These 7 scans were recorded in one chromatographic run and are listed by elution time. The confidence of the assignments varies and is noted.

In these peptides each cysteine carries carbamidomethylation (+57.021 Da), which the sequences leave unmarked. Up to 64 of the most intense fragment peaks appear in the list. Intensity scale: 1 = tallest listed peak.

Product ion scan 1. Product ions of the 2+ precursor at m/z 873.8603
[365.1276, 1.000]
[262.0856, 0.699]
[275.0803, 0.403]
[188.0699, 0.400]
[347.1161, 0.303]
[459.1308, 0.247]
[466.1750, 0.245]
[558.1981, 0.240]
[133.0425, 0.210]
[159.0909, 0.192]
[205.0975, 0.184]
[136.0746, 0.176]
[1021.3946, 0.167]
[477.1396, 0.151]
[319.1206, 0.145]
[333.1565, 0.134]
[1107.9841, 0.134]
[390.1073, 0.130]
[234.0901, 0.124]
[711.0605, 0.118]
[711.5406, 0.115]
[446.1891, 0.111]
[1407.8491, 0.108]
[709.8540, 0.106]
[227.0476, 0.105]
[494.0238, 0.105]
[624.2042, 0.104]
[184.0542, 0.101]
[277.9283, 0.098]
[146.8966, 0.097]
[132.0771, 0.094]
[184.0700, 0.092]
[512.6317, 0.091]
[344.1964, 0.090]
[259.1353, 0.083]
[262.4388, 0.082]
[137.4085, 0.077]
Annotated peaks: immonium C(cam) (133.0425) | immonium W (159.0909) | y1 (205.0975) | TC-CO internal (234.0901) | TC internal (262.0856) | b2 (275.0803) | y2-H2O (347.1161) | y2 (365.1276) | b3 (390.1073) | TTQD internal (446.1891) | b4-H2O (459.1308) | y3 (466.1750) | b4 (477.1396) | b5-H2O (558.1981) | b9 (1021.3946)
Proposed peptide: NCDSVTTQDFLTCW 99%
Measured neutral mass: 1745.706 Da | Cleavage: one end was not made by the enzyme | Order not fixed by the main ion series: N1-C2, V5-D9, F10-L11

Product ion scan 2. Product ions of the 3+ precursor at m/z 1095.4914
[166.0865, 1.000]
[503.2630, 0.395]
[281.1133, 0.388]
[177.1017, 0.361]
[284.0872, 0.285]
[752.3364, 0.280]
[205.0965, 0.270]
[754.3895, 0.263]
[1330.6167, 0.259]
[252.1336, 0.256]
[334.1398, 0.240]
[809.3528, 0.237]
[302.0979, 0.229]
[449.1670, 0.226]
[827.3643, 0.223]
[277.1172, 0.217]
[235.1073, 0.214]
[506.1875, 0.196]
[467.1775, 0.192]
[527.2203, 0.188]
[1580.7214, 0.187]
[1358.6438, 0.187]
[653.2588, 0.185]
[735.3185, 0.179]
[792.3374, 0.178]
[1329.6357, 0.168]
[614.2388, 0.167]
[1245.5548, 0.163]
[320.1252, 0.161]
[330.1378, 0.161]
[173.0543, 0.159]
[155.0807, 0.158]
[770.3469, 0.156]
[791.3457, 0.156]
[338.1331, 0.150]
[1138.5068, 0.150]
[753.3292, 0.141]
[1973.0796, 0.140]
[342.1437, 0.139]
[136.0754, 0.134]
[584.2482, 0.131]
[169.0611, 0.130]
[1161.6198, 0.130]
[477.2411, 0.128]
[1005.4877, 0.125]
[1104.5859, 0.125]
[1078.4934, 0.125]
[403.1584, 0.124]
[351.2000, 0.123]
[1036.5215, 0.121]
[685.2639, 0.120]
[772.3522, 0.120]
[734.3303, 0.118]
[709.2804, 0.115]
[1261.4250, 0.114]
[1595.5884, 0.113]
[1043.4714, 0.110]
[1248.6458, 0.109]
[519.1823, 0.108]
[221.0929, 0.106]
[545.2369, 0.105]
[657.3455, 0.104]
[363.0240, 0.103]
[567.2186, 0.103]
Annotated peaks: immonium Y (136.0754) | y1 (166.0865) | GPP internal (252.1336) | y2 (281.1133) | EGD-H2O internal (284.0872) | EGD internal (302.0979) | y3-H2O (320.1252) | b4 (330.1378) | GFE internal (334.1398) | y3 (338.1331) | PPGV internal (351.2000) | y4-H2O (449.1670) | y4 (467.1775) | PPGPPG internal (503.2630) | b6-H2O (527.2203) | b6 (545.2369) | b7-H2O (584.2482) | y5 (614.2388) | y6-H2O (653.2588) | b9-H2O (752.3364) | b9-NH3 (753.3292) | b9 (770.3469) | b10-H2O (809.3528) | b10 (827.3643) | b13 (1078.4934) | b16 (1329.6357) | b19 (1580.7214)
Proposed peptide: GSQGSQGPAGPPGPPGPPGPPGVSGGGYDFGFEGDF 90%
Measured neutral mass: 3283.452 Da | Cleavage: one end was not made by the enzyme | Order not fixed by the main ion series: G1-G4, S5-Q6, G7-A9, P11-G13, P14-G16, P17-G19, P20-G31

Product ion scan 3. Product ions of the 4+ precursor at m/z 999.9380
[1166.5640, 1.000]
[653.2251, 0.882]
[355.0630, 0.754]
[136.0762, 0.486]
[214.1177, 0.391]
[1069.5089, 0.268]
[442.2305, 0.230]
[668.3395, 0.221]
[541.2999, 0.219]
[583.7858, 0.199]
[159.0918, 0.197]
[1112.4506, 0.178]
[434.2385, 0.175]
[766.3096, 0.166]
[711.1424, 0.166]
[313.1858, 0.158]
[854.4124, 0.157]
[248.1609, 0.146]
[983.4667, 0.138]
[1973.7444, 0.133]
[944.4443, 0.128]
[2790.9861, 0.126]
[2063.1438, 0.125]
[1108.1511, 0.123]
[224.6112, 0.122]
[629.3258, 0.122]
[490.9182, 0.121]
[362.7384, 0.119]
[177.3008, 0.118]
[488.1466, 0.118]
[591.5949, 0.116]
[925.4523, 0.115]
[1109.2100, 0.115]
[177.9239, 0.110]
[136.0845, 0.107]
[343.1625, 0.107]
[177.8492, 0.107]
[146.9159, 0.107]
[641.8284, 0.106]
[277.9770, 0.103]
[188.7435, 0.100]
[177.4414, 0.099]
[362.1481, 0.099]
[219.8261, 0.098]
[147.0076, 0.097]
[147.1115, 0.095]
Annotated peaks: immonium Y (136.0762) | y1 (147.1115) | immonium W (159.0918) | b2 (214.1177) | y2 (248.1609) | b3 (313.1858) | NVE internal (343.1625) | y3 (434.2385) | b4 (442.2305) | b5 (541.2999) | y10++ (583.7858) | y5 (668.3395) | y6 (854.4124) | y7 (925.4523) | y9 (1069.5089) | y10 (1166.5640)
Proposed peptide: VNVEVSAEDLLTCCGIQCGDGCNGGYPSGAWSFWTK via the M+2 peak 85%
Measured neutral mass: 3995.723 Da (M+2 peak) | Order not fixed by the main ion series: V1-N2, S6-Y26, S28-G29, S32-F33

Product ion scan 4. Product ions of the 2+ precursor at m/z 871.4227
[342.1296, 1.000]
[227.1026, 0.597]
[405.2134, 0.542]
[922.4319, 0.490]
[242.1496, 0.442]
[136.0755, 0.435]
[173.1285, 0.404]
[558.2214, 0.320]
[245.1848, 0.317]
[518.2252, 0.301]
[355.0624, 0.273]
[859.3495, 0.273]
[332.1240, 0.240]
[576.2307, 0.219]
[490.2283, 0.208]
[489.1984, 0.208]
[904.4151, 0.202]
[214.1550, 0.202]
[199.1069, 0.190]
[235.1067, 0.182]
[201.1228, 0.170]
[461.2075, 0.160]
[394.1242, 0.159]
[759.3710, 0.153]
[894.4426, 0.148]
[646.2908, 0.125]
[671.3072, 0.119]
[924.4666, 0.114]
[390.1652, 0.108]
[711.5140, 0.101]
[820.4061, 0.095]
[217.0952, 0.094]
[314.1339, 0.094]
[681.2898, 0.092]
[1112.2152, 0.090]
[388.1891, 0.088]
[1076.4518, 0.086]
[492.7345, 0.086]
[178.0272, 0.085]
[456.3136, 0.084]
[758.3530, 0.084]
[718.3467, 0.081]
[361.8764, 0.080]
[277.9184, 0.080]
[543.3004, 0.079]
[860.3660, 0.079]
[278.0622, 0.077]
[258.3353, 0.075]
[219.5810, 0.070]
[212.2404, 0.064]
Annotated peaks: immonium Y (136.0755) | a2 (214.1550) | b2 (242.1496) | y2 (245.1848) | PES internal (314.1339) | PED internal (342.1296) | b3-NH3 (388.1891) | YPE internal (390.1652) | b3 (405.2134) | FPED internal (489.1984) | PESGF internal (518.2252) | PEDFS internal (576.2307) | b6 (718.3467) | y7 (820.4061) | b8-H2O (904.4151) | b8 (922.4319)
Proposed peptide: QLYPESGFPEDFSIL 70%
Measured neutral mass: 1740.831 Da

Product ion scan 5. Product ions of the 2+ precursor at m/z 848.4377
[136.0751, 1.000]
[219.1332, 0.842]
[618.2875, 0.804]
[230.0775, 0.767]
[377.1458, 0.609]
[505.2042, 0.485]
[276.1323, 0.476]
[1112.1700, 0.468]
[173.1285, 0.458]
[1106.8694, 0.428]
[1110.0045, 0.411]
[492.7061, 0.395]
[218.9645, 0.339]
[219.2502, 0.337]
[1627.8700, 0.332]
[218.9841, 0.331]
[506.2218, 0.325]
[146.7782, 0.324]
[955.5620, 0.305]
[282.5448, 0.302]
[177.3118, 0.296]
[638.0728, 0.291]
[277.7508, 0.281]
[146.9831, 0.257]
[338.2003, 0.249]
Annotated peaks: immonium Y (136.0751) | y2 (219.1332) | b2 (230.0775) | FQ internal (276.1323) | b3 (377.1458) | b4 (505.2042) | b5 (618.2875)
Proposed peptide: NDFQLIGIQDGYLSL 85%
Measured neutral mass: 1694.861 Da | Cleavage: one end was not made by the enzyme | Order not fixed by the main ion series: N1-D2, I6-L13, S14-L15

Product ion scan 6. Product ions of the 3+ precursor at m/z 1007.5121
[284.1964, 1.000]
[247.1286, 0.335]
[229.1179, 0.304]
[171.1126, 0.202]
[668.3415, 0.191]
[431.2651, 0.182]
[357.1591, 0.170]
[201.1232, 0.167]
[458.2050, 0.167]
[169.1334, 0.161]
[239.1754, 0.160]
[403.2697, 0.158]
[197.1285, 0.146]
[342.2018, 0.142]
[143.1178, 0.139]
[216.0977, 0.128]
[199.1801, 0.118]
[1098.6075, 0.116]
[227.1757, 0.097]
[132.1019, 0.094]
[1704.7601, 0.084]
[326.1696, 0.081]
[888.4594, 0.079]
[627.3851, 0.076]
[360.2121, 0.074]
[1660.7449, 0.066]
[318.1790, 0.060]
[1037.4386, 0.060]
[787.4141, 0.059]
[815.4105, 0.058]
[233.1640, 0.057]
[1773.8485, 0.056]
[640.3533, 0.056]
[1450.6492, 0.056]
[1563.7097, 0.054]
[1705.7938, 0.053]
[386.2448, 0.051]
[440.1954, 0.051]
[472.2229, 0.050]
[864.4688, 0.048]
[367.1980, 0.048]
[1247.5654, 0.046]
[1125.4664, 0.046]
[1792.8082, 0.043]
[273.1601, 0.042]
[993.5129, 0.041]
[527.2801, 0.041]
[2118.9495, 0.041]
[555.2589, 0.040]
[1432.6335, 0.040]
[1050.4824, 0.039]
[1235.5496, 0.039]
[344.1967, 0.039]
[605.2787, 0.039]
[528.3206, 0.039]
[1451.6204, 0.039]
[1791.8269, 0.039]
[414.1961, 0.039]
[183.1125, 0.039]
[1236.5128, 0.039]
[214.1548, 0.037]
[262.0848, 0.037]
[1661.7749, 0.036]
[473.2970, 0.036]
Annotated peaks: y1 (132.1019) | a2 (143.1178) | PV-CO internal (169.1334) | b2 (171.1126) | PV internal (197.1285) | LL-CO internal (199.1801) | SQ internal (216.0977) | LL internal (227.1757) | y2-H2O (229.1179) | y2 (247.1286) | CT internal (262.0848) | b3 (284.1964) | PVE internal (326.1696) | y3-H2O (342.2018) | FPV internal (344.1967) | PVC internal (357.1591) | y3 (360.2121) | a4 (403.2697) | PTSQ internal (414.1961) | b4 (431.2651) | PVCT internal (458.2050) | CTPL internal (472.2229) | y4 (473.2970) | PTSQL internal (527.2801) | b5 (528.3206) | PVCTP internal (555.2589) | b6 (627.3851) | PVCTPL internal (668.3415) | b7 (787.4141) | b8 (888.4594) | b10 (1098.6075)
Proposed peptide: GLLFPVCTPLPVEGELCHDPTSQLLDL 90%
Measured neutral mass: 3019.514 Da | Cleavage: one end was not made by the enzyme | Order not fixed by the main ion series: G1-L2, P9-L10, P11-Q23

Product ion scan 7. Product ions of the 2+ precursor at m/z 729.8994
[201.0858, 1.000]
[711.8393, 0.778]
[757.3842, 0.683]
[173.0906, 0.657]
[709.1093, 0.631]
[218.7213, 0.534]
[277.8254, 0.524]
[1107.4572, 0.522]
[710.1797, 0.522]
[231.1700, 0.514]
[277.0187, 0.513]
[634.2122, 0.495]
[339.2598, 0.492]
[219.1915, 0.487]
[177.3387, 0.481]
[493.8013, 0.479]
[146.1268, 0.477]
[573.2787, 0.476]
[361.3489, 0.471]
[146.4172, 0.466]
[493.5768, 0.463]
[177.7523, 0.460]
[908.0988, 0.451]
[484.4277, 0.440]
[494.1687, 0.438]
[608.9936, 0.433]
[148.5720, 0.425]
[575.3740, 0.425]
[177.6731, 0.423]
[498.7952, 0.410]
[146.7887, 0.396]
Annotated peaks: a2 (173.0906) | b2 (201.0858) | y2 (231.1700) | b5 (573.2787) | b7 (757.3842)
Proposed peptide: AEMLQALASLEAVL 55%
Measured neutral mass: 1457.784 Da

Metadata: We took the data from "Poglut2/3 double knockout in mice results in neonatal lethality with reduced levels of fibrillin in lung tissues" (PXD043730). Biological source: Mus musculus. Proteolysis: trypsin. MS/MS on Q Exactive, fragmentation by HCD.